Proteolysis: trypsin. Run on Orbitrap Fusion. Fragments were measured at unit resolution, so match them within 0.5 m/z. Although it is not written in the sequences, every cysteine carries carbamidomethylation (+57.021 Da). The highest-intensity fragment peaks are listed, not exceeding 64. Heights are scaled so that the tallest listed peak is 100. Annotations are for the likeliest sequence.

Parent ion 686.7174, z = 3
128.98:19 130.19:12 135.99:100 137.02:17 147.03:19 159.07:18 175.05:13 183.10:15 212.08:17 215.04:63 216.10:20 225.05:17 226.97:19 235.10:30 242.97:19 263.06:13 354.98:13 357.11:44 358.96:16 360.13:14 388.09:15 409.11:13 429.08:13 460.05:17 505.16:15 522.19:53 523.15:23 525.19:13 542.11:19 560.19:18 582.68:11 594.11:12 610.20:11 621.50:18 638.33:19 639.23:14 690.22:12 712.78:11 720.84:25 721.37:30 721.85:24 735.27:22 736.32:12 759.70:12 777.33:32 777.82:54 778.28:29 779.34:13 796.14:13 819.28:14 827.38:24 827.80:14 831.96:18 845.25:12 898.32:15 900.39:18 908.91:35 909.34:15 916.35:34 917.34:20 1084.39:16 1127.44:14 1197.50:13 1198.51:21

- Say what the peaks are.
  147.03 [y1] | 357.11 [y3] | 819.28 [y7] | 916.35 [y8] | 721.37 [y13++] | 777.82 [y14++] | 827.38 [y15++] | 908.91 [y16++] | 242.97 [b2] | 505.16 [b4] | 128.98 [y1-H2O] | 898.32 [y8-H2O] | 225.05 [b2-H2O] | 388.09 [b3-H2O] | 215.04 [a2] | 135.99 [Y immonium] | 917.34 [y8 iso1]

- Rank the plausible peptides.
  {"EIYVLGTRPIPFNSNPLK": "99%"}

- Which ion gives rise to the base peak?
  The annotation at m/z 135.99 is Y immonium, which stands for the immonium ion of tyrosine.